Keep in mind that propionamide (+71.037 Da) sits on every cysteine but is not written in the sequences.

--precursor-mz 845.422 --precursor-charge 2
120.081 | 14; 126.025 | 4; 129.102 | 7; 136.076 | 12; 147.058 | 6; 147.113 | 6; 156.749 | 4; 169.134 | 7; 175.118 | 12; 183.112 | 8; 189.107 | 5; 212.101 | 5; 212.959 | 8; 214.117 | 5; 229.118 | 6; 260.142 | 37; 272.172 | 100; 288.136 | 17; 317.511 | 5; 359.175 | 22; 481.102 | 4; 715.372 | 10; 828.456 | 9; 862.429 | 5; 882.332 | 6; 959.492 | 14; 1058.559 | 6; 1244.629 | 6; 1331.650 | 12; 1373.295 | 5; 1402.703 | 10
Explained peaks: 175.118 is y1 +R | 272.172 is y2 +P | 715.372 is y7 | 828.456 is y8 +I | 959.492 is y9 +M | 1058.559 is y10 +V | 1244.629 is y12 +GE | 1331.650 is y13 +S | 1402.703 is y14 +A | 288.136 is b2 +CL | 359.175 is b3 +A | 147.058 is a1 | 260.142 is a2 | 229.118 is internal EV
Proposed peptides:
1. CLASGEVMISALGDPR (confidence 99%)
Theoretical neutral mass: 1688.8226 Da; From protein: Methanethiol oxidase (SELENBP1, Q2KJ32); Taxon: Bos taurus; Measured neutral mass: 1688.829 Da; Order not shown by the fragments: C1-L2, G5-E6, S10-D14

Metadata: The sample was prepared from Bos taurus. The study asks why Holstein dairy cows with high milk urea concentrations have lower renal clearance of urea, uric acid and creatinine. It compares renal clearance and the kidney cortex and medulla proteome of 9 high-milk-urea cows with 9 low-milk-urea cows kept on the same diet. Kidney cortex and medulla powder was lysed, separated by SDS-PAGE, and each lane cut into 10 slices for in-gel trypsin digestion. Peptides were run on EASY-nLC 1200 C18 nanoLC with a Q Exactive HF Orbitrap; slice data merged per animal. Digestion was done with trypsin. Analysis was carried out on Q Exactive HF.